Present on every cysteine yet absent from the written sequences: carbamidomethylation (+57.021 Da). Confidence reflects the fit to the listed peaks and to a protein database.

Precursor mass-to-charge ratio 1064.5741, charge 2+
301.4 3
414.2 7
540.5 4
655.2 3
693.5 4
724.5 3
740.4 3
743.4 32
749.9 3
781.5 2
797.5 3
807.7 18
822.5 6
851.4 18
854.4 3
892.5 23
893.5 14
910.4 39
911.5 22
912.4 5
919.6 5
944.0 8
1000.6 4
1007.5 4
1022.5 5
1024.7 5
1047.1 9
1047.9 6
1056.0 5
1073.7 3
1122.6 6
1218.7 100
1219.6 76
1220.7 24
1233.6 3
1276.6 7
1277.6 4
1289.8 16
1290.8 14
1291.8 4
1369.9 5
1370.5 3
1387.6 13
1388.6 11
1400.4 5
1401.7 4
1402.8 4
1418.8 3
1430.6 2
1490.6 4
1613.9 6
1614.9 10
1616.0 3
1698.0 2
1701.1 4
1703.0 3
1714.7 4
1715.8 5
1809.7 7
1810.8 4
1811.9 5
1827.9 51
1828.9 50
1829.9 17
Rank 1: [Acetyl]-AQSVSPVQAPPPGGSAQLLPGK (0.80)
Peak assignments:
mz,ion
414.2,y4
749.9,y16-H2O 2+
807.7,y17 2+
822.5,b8-NH3
851.4,y18 2+
892.5,b9-H2O
910.4,b9
911.5,b9 isotope
944.0,y20 2+
1218.7,y13
1219.6,y13 isotope
1289.8,y14
1290.8,y14 isotope
1613.9,y17
1714.7,b18
1827.9,b19
1828.9,b19 isotope

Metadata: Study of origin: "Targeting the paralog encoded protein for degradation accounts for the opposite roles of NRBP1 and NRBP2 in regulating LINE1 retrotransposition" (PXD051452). The sample under study is from Homo sapiens. Sample details: strain: MCF-7; material: cells; extract: immunoprecipitate, in-gel trypsin digest. Enzyme used for proteolysis: trypsin. Fragment masses are of low resolution, good to about 0.5 m/z.